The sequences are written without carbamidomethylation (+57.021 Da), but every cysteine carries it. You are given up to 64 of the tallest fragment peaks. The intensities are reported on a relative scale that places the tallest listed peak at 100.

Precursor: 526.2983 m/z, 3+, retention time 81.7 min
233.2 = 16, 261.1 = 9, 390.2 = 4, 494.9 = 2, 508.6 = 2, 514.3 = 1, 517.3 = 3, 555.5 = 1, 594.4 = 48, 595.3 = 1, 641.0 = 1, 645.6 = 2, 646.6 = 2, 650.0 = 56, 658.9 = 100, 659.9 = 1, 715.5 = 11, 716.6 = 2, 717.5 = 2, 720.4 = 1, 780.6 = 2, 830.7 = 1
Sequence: FIEPSVEEIK[+8.0142]LEK[+8.0142]
P(correct): 90%
Modified residues: a heavy SILAC label on K10 and a heavy SILAC label on K13; Calculated monoisotopic mass: 1575.8731 Da; Bond coverage: 4 of 12; From protein: Phosphoribosylformylglycinamidine synthase subunit PurL (purL, A6QFS7); Protein's organism: Staphylococcus aureus; Order not shown by the fragments: P4-E8, I9-K13
Identified fragments:
233.2 = 16 a2, 261.1 = 9 b2, 390.2 = 4 b3, 494.9 = 2 n/a, 508.6 = 2 n/a, 514.3 = 1 n/a, 517.3 = 3 n/a, 555.5 = 1 n/a, 594.4 = 48 y10^2, 595.3 = 1 n/a, 641.0 = 1 n/a, 645.6 = 2 n/a, 646.6 = 2 y5, 650.0 = 56 y11-H2O^2, 658.9 = 100 y11^2, 659.9 = 1 n/a, 715.5 = 11 y12^2, 716.6 = 2 n/a, 717.5 = 2 n/a, 720.4 = 1 n/a, 780.6 = 2 n/a, 830.7 = 1 n/a

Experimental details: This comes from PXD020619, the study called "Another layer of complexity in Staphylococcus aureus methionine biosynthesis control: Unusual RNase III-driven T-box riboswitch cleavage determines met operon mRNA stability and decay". This sample is of Staphylococcus aureus subsp. aureus str. Newman origin. The proteins were cleaved with trypsin. Precursor fragmentation: CID. Low-resolution MS/MS; allow 0.5 m/z on fragment masses.